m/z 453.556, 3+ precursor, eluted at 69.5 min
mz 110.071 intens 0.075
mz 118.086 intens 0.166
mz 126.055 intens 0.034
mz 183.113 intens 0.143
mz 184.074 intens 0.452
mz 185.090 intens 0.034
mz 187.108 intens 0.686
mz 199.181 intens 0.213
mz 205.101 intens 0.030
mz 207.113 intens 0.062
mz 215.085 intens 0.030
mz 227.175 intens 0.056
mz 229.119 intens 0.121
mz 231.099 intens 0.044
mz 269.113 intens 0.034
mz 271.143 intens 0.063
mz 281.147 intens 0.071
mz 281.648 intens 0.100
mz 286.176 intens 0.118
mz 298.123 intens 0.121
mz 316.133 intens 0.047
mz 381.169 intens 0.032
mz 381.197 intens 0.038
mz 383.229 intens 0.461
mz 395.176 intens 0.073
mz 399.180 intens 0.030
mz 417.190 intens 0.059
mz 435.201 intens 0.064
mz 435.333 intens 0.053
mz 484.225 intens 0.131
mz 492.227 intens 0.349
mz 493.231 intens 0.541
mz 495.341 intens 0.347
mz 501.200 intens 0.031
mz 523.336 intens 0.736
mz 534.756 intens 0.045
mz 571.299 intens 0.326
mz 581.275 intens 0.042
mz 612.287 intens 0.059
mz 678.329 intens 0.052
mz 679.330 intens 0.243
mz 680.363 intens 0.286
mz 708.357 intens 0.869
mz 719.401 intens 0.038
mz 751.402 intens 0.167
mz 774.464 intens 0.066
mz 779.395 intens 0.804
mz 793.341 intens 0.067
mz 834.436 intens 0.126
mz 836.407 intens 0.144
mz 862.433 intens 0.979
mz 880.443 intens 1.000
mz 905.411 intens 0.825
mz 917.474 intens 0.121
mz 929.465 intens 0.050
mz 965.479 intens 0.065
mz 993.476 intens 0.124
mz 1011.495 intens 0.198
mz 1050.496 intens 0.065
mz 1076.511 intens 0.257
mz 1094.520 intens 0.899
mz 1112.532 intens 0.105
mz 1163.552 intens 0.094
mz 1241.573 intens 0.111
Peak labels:
118.086,y_1 +V
571.299,b_4
708.357,b_5 +H
779.395,b_6 +A
880.443,b_7 +T
1112.532,b_9 +MT
1241.573,b_10 +E
229.119,y_2-H2O
381.197,b_6-H2O++
862.433,b_7-H2O
993.476,b_8-H2O
1094.520,b_9-H2O
612.287,b_10-H2O++
680.363,a_5
751.402,a_6
231.099,int TE
110.071,imm. H
Putative IDs:
1. RLWDHATMTEV - 99%
Modifications: none
Elemental formula: C59H91N17O18S
Intensity explained: 45%
Bond coverage: 6 of 10
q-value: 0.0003
From protein: Serine-threonine kinase receptor-associated protein (STRAP, Q9Y3F4)
Protein's organism: Homo sapiens

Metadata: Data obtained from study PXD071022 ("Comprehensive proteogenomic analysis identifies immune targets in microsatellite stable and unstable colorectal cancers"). Derived from Homo sapiens. Experimental condition: material: primary tumor tissue (rectum); clinical group: rectum adenocarcinoma; extract: HLA class I peptides (W6/32 immunoprecipitation). The samples were not digested with a protease. Mass spectrometer used: Orbitrap Ascend.